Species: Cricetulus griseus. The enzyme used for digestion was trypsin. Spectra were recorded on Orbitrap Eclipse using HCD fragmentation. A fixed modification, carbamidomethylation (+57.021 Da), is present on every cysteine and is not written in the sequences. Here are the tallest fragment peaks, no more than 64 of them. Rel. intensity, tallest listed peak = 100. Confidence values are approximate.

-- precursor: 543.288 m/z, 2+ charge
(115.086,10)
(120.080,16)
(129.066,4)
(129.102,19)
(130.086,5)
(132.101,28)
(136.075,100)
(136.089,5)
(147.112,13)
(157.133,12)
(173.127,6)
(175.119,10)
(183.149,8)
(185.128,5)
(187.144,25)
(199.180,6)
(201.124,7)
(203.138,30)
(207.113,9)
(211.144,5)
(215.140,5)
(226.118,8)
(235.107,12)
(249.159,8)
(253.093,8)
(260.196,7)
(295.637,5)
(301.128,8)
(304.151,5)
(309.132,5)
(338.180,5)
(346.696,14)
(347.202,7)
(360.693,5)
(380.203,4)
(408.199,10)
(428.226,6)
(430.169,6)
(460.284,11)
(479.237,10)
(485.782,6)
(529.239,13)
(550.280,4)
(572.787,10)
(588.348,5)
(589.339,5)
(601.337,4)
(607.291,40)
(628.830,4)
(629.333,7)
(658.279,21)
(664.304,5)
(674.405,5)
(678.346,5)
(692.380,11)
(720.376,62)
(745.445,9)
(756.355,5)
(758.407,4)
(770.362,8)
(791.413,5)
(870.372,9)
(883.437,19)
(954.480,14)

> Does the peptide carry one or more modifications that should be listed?
Negative.

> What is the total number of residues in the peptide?
11 amino acid residues.

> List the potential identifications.
GGGHVAQIYAI
Reliability: confident
Other contenders: none found

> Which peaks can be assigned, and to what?
132.101 [y1], 136.075 [immonium Y], 185.128 [y2-H2O], 203.138 [y2], 207.113 [internal-YA-CO], 235.107 [internal-YA], 295.637 [b7-NH3^2+], 304.151 [b7^2+], 309.132 [b4], 360.693 [b8^2+], 380.203 [a5], 408.199 [b5], 479.237 [b6], 607.291 [b7], 692.380 [a8], 720.376 [b8], 883.437 [b9], 954.480 [b10]

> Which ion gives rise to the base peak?
m/z 136.075, ion immonium Y, the immonium ion of tyrosine.

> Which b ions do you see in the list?
b4, b5, b6, b7, b8, b9 and b10.

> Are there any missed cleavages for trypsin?
The peptide contains none.

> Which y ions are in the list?
y1 and y2.